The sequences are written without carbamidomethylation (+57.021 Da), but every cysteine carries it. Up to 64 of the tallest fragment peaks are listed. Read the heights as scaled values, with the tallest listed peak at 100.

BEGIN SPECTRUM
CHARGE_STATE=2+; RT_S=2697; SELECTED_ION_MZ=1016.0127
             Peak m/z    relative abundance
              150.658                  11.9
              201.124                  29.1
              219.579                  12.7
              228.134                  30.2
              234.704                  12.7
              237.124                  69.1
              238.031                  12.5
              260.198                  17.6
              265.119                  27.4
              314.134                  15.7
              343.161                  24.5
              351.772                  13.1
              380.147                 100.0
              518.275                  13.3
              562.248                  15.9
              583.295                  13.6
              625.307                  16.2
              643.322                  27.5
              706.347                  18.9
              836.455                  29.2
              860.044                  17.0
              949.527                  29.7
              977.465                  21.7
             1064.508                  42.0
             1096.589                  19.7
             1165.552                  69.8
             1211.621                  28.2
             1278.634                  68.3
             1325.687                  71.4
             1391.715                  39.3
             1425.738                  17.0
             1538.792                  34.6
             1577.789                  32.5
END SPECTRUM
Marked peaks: 260.198 y2; 836.455 y7; 949.527 y8; 1096.589 y9; 1211.621 y10; 1325.687 y11; 1538.792 y13; 265.119 b2; 380.147 b3; 706.347 b6; 237.124 a2; 228.134 internal-IN; 343.161 internal-DIN
Sequences that fit:
  TYDINVNDFLNDSFLLK, 0.99
Chemical formula: C93H139N21O30 | Monoisotopic mass: 2029.9997 Da | Precursor mass error: +5.5 ppm | Matched intensity: 50% | Cleavages seen: 9 of 16 | Residues the ladder does not order: T1-Y2, N5-V6, N11-L15, L16-K17

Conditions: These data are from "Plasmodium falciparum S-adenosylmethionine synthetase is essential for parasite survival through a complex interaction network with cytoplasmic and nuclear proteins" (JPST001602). Experimental condition: organism: Plasmodium falciparum; strain: NF54; extract: streptavidin pull-down of biotinylated proteins; method: nanoLC-MS/MS Orbitrap Exploris 480 DDA positive mode. Digestion protease: trypsin. Fragmentation | HCD.